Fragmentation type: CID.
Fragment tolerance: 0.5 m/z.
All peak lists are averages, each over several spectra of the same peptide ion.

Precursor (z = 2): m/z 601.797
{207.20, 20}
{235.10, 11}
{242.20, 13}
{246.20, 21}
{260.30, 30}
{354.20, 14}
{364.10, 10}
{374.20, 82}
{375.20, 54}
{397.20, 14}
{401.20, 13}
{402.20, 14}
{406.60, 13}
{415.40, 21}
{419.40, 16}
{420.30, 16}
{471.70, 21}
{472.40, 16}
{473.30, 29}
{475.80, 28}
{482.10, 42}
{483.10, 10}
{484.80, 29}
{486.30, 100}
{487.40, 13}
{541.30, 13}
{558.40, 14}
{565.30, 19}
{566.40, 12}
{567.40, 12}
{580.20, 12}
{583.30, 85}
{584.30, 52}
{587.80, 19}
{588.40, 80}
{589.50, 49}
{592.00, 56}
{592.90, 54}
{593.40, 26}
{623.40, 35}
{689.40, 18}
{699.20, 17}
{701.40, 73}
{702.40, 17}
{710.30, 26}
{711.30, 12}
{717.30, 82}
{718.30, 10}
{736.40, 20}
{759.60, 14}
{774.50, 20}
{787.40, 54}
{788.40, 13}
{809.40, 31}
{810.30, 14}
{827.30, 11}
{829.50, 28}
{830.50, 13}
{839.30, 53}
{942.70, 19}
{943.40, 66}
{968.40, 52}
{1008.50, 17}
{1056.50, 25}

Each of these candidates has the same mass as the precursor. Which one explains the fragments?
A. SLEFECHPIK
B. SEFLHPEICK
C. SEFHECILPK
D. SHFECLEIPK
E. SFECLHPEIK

Answer: E

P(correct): 0.99
Ions assigned: 207.20 is a2, 235.10 is b2, 242.20 is y2-H2O, 260.30 is y2, 364.10 is b3, 420.30 is y7^2+, 472.40 is b8^2+, 484.80 is y8^2+, 486.30 is y4, 487.40 is y4 isotope, 558.40 is y9^2+, 580.20 is b5, 623.40 is y5, 699.20 is b6-H2O, 717.30 is b6, 718.30 is b6 isotope, 736.40 is y6, 839.30 is y7, 943.40 is b8, 968.40 is y8, 1056.50 is b9